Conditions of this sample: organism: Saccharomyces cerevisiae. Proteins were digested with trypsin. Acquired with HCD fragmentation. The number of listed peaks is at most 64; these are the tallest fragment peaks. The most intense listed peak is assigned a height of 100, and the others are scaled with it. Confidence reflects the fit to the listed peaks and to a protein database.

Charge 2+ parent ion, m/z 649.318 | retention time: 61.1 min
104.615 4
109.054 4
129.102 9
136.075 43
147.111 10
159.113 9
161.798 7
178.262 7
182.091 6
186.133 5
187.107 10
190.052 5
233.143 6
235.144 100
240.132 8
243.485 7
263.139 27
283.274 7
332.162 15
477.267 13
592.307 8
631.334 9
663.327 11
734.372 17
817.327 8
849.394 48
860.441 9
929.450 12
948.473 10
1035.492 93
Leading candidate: YVSVDAADGSVSK
Match confidence: 0.99
Elemental formula: C55H88N14O22; Theoretical neutral mass: 1296.6198 Da; Matched intensity: 79%; Observed mass: 1296.621 Da
Marked peaks:
m/z 235.144: a2
m/z 1035.492: y11
m/z 849.394: y9
m/z 136.075: imm Y
m/z 263.139: b2
m/z 734.372: y8
m/z 332.162: b3-H2O
m/z 477.267: y5
m/z 663.327: y7
m/z 147.111: y1
m/z 187.107: VS internal
m/z 948.473: y10
m/z 159.113: VS-CO internal
m/z 129.102: y1-H2O